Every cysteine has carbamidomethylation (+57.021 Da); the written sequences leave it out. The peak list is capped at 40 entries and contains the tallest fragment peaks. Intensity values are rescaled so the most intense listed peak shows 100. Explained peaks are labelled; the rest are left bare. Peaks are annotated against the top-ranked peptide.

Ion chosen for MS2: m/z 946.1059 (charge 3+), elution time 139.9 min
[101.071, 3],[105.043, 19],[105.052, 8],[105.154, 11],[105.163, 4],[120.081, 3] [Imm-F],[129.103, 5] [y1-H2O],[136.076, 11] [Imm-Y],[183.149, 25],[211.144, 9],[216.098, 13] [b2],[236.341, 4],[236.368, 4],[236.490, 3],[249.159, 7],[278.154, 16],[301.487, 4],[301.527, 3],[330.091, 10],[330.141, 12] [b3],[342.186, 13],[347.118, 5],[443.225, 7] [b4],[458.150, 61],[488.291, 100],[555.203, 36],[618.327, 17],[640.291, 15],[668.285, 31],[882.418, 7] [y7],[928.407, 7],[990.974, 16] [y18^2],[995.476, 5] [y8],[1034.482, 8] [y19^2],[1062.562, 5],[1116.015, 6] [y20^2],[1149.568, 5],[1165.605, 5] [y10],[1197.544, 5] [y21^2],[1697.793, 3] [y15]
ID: TNNLYYSPSVDSSNEGLLSFHNYSK
Confidence: probable, 90%
Mods: none
Formula: C125H182N32O44
Error: -1.0 ppm
Cleavages seen: 10 of 24
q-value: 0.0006
Protein match: Zinc finger protein 518A (ZNF518A, E1BXZ2)
Organism: Gallus gallus
Residues the ladder does not order: T1-N2, P8-V10, D11-E15, G16-L17, S19-K25

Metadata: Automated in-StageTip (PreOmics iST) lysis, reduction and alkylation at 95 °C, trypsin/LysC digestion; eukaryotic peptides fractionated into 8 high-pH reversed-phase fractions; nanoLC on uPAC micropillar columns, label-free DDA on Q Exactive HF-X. Sample conditions: organism: Gallus gallus; fraction: high-pH fraction 7. The proteins underwent trypsin digestion. Method used for fragmentation: HCD.